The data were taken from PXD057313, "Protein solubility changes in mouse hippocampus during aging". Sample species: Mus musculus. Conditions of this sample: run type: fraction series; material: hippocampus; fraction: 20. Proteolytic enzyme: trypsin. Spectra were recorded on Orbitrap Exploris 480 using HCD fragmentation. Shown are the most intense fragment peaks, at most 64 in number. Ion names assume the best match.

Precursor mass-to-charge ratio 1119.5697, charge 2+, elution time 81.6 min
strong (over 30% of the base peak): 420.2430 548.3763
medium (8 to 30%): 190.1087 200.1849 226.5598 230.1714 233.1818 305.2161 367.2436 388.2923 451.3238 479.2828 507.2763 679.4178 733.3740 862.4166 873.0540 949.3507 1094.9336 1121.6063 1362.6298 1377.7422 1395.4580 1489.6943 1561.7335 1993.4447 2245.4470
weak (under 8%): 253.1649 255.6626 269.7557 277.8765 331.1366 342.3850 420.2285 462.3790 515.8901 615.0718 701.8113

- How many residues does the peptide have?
  Its length is 15 residues.

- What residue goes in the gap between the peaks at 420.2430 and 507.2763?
  The gap amounts to 87.0333; the matching residue is serine (S) at residue mass 87.0320.

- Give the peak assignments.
  305.2161 is cleaved tag, 420.2430 is b(1), 451.3238 is y(1), 479.2828 is a(2), 507.2763 is b(2), 548.3763 is y(2), 679.4178 is y(3), 733.3740 is b(4), 862.4166 is b(5), 1121.6063 is y(7)

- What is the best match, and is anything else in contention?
  (+304.21)-DSPEEPSAENQAMPK(+304.21)
Confidence in the match: 99%

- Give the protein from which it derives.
  Neurabin-1 (Ppp1r9a, H3BJD6), residues 320 to 334.

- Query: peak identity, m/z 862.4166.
  Ion: b(5). m/z: 862.4166. Corresponds to the first 5 residues (DSPEE), charge 1+.

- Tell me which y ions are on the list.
  y1, y2, y3 and y7.

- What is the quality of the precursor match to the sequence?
  The calculated value is m/z 1119.5638, and the resulting error is +5.2 ppm.